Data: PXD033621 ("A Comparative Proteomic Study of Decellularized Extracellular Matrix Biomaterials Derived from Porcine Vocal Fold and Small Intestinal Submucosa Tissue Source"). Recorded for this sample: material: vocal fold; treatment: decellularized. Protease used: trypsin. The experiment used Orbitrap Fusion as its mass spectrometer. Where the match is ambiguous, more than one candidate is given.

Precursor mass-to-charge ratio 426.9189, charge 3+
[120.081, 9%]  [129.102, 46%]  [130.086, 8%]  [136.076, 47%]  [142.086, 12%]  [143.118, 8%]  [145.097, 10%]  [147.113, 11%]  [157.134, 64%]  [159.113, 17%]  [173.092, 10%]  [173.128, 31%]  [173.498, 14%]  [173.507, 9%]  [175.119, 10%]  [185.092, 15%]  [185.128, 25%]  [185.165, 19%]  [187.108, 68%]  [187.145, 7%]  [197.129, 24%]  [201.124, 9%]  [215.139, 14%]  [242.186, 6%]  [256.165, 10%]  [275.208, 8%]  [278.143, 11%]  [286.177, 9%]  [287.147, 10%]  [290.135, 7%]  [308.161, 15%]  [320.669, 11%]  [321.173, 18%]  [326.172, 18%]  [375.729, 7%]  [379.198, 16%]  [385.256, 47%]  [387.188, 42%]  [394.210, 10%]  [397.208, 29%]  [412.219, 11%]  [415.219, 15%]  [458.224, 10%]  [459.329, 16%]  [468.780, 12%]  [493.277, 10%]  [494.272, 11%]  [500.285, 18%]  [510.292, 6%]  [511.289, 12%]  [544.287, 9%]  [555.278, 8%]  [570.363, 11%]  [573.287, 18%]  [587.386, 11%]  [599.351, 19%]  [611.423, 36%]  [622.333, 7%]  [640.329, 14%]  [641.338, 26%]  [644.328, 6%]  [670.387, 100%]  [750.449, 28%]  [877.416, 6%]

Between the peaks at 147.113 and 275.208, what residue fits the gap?
A residue mass of 128.095, that of lysine (K), matches the observed gap of 128.095.

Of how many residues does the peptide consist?
11 residues in total.

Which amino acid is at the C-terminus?
It is lysine (K).

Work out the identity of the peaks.
mz,ion
147.113,y1+
275.208,y2+
459.329,y4+
587.386,y5+
750.449,y6+
375.729,y6++
468.780,y8++
129.102,y1-H2O+
130.086,y1-NH3+
570.363,y5-NH3+
326.172,b3-NH3+
412.219,b4-H2O+
511.289,b5-H2O+
136.076,immonium Y

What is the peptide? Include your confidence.
1) QTLSVYQALKK (confident, 99%)